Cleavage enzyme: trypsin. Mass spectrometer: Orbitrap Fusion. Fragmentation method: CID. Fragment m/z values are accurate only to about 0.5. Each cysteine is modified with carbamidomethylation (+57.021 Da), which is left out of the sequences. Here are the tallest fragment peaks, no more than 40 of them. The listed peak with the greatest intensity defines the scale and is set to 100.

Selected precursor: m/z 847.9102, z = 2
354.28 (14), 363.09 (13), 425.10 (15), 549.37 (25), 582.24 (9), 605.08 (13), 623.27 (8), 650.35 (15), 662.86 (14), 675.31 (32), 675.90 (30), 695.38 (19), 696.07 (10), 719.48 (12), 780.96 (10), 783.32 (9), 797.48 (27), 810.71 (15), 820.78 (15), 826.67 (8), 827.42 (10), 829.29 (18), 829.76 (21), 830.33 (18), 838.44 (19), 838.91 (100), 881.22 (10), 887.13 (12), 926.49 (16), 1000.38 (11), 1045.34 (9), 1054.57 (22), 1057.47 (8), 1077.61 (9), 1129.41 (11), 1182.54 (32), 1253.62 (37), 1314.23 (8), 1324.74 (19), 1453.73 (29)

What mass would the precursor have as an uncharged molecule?
1693.806 Da, found by subtracting 1.00728 from the m/z and multiplying the difference by 2.

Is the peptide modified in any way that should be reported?
Nope.

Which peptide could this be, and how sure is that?
QLEAAQQEFTSVSEK (firm)

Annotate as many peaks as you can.
838.91 precursor-H2O++, 1253.62 y11, 1182.54 y10, 1453.73 y13, 797.48 y7, 549.37 y5, 1054.57 y9, 1324.74 y12, 926.49 y8, 650.35 y6, 425.10 b4-NH3, 354.28 b3-NH3, 662.86 y12++, 363.09 y3, 623.27 b6-H2O

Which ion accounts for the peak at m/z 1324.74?
The ion at m/z 1324.74 is y12, corresponding to the last 12 residues (AAQQEFTSVSEK), charge 1+.

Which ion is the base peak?
Identity of m/z 838.91: precursor-H2O++ - the whole peptide after loss of water.

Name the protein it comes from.
Polycystin cation channel PKD1/PKD2 domain-containing protein (AB1Y20_016555, A0AB34IBN8), residues 13 to 27.

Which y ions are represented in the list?
y3, y5, y6, y7, y8, y9, y10, y11, y12 and y13.